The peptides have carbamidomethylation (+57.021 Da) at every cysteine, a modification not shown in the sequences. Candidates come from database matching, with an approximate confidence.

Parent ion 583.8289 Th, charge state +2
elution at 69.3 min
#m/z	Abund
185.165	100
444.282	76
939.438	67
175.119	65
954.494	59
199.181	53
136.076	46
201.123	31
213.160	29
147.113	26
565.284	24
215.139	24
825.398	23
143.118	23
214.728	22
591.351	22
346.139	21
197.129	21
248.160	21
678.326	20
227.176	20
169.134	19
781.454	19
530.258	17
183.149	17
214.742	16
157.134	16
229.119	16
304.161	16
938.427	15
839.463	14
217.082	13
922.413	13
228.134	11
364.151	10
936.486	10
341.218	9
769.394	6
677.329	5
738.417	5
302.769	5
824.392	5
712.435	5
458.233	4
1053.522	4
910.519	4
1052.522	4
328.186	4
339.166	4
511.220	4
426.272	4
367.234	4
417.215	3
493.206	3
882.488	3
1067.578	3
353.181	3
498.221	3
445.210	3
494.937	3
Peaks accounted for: 147.113 y1, 185.165 a2, 213.160 b2, 248.160 y2, 328.186 b3, 346.139 internal-DTF-H2O, 364.151 internal-DTF, 426.272 y4-H2O, 444.282 y4, 511.220 internal-DTFF, 591.351 y5, 738.417 y6, 839.463 y7, 936.486 y8-H2O, 954.494 y8, 1067.578 y9
Proposed peptide: VIDTFFPVTK [99%]
Formula: C57H87N11O15 | Monoisotopic mass: 1165.6383 Da | Error: +4.2 ppm | Explained intensity: 37% | Cleavages seen: 8 of 9 | Observed mass: 1165.643 Da

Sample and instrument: Digestion was done with trypsin. MS/MS acquired on Q Exactive.